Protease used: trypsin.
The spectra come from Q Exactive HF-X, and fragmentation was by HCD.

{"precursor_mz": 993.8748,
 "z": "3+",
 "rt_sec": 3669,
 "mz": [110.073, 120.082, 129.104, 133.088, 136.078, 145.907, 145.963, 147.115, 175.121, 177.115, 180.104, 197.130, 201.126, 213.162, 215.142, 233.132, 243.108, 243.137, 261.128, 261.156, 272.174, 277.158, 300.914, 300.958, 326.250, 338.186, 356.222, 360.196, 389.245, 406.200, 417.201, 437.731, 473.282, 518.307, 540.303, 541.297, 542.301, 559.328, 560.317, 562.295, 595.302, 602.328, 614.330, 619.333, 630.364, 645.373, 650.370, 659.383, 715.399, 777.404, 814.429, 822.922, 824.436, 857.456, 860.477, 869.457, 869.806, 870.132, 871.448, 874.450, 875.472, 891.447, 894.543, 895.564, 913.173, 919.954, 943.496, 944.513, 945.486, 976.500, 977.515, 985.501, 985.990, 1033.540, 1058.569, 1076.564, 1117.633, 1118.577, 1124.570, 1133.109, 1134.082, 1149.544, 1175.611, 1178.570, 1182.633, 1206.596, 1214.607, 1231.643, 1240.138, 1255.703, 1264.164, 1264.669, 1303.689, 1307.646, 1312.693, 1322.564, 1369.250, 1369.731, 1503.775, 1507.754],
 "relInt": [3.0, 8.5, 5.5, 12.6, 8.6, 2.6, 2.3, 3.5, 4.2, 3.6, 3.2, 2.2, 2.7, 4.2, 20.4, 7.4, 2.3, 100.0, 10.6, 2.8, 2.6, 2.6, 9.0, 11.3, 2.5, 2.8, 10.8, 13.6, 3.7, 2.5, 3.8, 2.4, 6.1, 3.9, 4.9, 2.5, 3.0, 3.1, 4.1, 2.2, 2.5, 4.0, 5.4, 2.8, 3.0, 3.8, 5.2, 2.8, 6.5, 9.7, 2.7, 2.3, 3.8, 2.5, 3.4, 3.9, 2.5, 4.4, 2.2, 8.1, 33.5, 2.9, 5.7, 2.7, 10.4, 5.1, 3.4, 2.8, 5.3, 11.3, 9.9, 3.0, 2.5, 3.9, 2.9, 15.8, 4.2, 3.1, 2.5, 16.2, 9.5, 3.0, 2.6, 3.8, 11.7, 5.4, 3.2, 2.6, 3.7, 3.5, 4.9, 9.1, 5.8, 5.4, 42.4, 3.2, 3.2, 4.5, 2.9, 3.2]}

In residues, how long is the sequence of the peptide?
Residues: 28.

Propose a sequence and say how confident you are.
IEIPYVLSILGHHSLTGGDTVGTTELEK, 0.99

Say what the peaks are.
147.115 [y(1)], 389.245 [y(3)], 619.333 [y(5)], 777.404 [y(7)], 977.515 [y(9)], 1206.596 [y(12)], 1307.646 [y(13)], 1507.754 [y(15)], 822.922 [y(16)^2+], 891.447 [y(17)^2+], 919.954 [y(18)^2+], 976.500 [y(19)^2+], 1076.564 [y(21)^2+], 1133.109 [y(22)^2+], 1182.633 [y(23)^2+], 1264.164 [y(24)^2+], 1312.693 [y(25)^2+], 1369.250 [y(26)^2+], 243.137 [b(2)], 356.222 [b(3)], 715.399 [b(6)], 944.513 [b(18)^2+], 1231.643 [b(24)^2+], 129.104 [y(1)-H2O], 1124.570 [y(22)-NH3^2+], 1303.689 [y(25)-H2O^2+], 659.383 [b(12)-H2O^2+], 215.142 [a(2)], 201.126 [internal LS], 213.162 [internal VL], 233.132 [internal PY-CO], 261.128 [internal PY], 338.186 [internal HSL], 360.196 [internal PYV], 473.282 [internal IPYV], 110.073 [imm(H)], 136.078 [imm(Y)], 1264.669 [y(24)^2+ iso1]